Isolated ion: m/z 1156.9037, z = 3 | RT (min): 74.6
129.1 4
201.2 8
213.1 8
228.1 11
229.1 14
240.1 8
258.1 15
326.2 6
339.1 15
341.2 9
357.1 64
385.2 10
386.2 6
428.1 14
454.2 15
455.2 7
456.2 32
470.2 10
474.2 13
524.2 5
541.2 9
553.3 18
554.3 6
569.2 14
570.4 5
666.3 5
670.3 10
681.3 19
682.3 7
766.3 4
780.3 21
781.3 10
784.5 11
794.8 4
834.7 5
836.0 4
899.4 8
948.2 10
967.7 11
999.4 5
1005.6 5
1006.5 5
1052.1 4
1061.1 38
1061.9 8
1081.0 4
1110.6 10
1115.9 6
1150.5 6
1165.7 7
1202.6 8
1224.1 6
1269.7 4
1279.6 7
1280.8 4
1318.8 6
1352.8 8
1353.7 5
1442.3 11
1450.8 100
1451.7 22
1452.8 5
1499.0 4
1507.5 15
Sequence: VEQVLPVEQVQVPEPEHSELGMDDNPVAQQK
Confidence: near certain
Chemical formula: C149H238N40O53S | Calculated mass: 3467.6879 Da | Mass error: +0.4 ppm | Cleavages seen: 15 of 30 | Order not shown by the fragments: V1-E2, E8-Q9, V10-Q11, P13-E14, P15-E16, H17-L20, G21-D24, P26-V27, A28-K31
Peak annotations: 129.1 y(1)-H2O | 201.2 a(2) | 229.1 b(2) | 258.1 y(2)-NH3 | 339.1 b(3)-H2O | 357.1 b(3) | 385.2 y(3)-H2O | 428.1 a(4) | 456.2 b(4) | 474.2 y(4) | 541.2 a(5) | 569.2 b(5) | 570.4 b(5) 13C | 666.3 b(6) | 670.3 y(6) | 784.5 y(7) | 834.7 y(15)++ | 948.2 y(17)++ | 967.7 y(26)+++ | 1052.1 y(19)-H2O++ | 1061.1 y(19)++ | 1110.6 y(20)++ | 1202.6 y(11) | 1224.1 y(22)++ | 1352.8 y(24)++ | 1450.8 y(26)++ | 1507.5 y(27)++

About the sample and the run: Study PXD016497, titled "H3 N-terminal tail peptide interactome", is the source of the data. Species: Xenopus laevis. Sample details: material: egg extract; extract: biotinylated H3.3 N-terminal tail peptide pull-down, streptavidin beads. Digestion enzyme: trypsin. Data were collected with HCD fragmentation on Orbitrap Fusion. Fragments were measured at unit resolution, so match them within 0.5 m/z.